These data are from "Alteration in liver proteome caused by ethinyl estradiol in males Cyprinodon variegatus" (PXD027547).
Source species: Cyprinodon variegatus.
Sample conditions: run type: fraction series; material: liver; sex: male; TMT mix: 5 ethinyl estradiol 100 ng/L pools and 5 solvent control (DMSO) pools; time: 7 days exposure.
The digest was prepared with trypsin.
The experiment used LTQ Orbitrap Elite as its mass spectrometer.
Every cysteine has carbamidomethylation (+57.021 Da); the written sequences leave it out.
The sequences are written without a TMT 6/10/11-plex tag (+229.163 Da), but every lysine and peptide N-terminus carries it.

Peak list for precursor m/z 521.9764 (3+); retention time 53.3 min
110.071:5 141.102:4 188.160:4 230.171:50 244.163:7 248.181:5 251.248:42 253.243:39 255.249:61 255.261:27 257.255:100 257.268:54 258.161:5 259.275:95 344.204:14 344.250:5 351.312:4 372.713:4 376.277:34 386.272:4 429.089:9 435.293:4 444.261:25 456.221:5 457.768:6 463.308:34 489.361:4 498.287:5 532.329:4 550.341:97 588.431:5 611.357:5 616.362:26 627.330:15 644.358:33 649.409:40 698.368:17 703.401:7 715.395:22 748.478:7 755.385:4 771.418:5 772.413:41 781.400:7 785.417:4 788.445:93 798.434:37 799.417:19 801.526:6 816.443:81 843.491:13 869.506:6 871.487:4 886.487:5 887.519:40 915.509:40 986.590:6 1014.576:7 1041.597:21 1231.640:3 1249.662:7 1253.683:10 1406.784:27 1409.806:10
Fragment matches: 376.277 y1 +K | 463.308 y2 +S | 550.341 y3 +S | 649.409 y4 +V | 748.478 y5 +V | 386.272 b1 +R | 258.161 b2^2+ +E | 644.358 b3 +E | 715.395 b4 +A | 816.443 b5 +T | 915.509 b6 +V | 1014.576 b7 +V | 532.329 y3-H2O | 498.287 b2-NH3 | 627.330 b3-NH3 | 698.368 b4-NH3 | 798.434 b5-H2O | 799.417 b5-NH3 | 616.362 a3 | 788.445 a5 | 887.519 a6 | 986.590 a7 | 230.171 intact tag
Possible peptides:
1) REEATVVSSK: confident, 99%
PTMs: only the fixed ones
Chemical formula: C61[13C]8H120N16[15N]2O22
Theoretical neutral mass: 1562.9034 Da
Precursor mass error: +2.6 ppm
Explained intensity: 50%
Measured neutral mass: 1562.907 Da
Cleavage: one end was not made by the enzyme